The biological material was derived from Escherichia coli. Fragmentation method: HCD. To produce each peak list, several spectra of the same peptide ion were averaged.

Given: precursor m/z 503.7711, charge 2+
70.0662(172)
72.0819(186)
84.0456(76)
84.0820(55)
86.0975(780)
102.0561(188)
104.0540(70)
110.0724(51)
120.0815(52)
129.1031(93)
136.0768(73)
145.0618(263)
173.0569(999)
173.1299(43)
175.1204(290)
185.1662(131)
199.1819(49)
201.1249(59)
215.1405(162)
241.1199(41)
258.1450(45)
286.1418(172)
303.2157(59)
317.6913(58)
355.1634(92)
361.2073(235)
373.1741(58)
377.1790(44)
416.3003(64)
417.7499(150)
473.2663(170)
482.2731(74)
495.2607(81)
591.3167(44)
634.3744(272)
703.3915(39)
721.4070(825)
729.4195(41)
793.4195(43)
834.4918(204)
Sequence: (carb)-EISMSIKR - 0.99
Chemical formula: C41H75N13O14S
Backbone bonds with an ion: 6 of 7
From protein: Small ribosomal subunit protein uS13 (rpsM, P0A7S9)
Peak assignments:
70.0662(172) = unknown
72.0819(186) = unknown
84.0456(76) = immonium E-18
84.0820(55) = immonium K-17
86.0975(780) = immonium L/I
102.0561(188) = immonium E
104.0540(70) = immonium M
110.0724(51) = unknown
120.0815(52) = unknown
129.1031(93) = unknown
136.0768(73) = unknown
145.0618(263) = a1
173.0569(999) = b1
173.1299(43) = internal IS-28
175.1204(290) = y1
185.1662(131) = unknown
199.1819(49) = unknown
201.1249(59) = internal IS
215.1405(162) = unknown
241.1199(41) = unknown
258.1450(45) = a2
286.1418(172) = b2
303.2157(59) = y2
317.6913(58) = y5^2+
355.1634(92) = b3-18
361.2073(235) = y6^2+
373.1741(58) = b3
377.1790(44) = unknown
416.3003(64) = y3
417.7499(150) = y7^2+
473.2663(170) = unknown
482.2731(74) = unknown
495.2607(81) = parent-17^2+
591.3167(44) = unknown
634.3744(272) = y5
703.3915(39) = y6-18
721.4070(825) = y6
729.4195(41) = unknown
793.4195(43) = unknown
834.4918(204) = y7